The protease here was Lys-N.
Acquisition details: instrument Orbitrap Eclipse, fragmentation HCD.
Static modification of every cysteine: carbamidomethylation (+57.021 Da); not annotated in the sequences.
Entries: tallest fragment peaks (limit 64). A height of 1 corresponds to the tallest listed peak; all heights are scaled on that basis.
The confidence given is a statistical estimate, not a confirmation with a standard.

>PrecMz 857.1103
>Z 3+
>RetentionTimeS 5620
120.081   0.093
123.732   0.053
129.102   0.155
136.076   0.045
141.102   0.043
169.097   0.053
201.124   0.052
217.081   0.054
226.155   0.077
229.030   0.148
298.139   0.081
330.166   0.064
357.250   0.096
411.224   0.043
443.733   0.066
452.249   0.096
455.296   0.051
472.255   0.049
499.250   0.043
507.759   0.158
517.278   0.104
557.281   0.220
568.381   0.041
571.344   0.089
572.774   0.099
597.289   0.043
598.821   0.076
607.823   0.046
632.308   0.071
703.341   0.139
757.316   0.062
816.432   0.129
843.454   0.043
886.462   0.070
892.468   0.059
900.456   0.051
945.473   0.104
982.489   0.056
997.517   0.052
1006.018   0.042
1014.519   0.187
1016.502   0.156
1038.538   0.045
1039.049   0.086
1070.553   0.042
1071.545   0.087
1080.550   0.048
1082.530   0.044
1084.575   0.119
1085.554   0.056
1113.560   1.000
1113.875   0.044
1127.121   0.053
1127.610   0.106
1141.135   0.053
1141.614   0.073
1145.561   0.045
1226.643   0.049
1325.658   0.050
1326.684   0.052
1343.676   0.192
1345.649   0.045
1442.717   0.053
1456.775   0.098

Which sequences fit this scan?
KTLDLSNNQLSEIPAELADCPKL
Posterior probability: 0.99
Alternative assignments: -

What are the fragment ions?
y10 1113.560, y10++ 557.281, b12 1343.676, b9 1014.519, b9++ 507.759, y9 1016.502, y6 703.341, y7 816.432, b10 1127.610, y8 945.473, y4 517.278, b13 1456.775, y3 357.250, b5 571.344, internal PAE 298.139, internal PK 226.155, b11-H2O++ 598.821, y5 632.308, b8 886.462, b8++ 443.733, internal TLD 330.166, internal SE 217.081, internal PA 169.097, y13 1442.717, internal LS 201.124, b12-H2O 1325.658, y11 1226.643, b11++ 607.823, internal PAELAD 597.289, b9-NH3++ 499.250, internal EIPA 411.224, internal PA-CO 141.102

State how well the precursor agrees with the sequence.
Theoretical m/z 857.1108; mass error -0.6 ppm.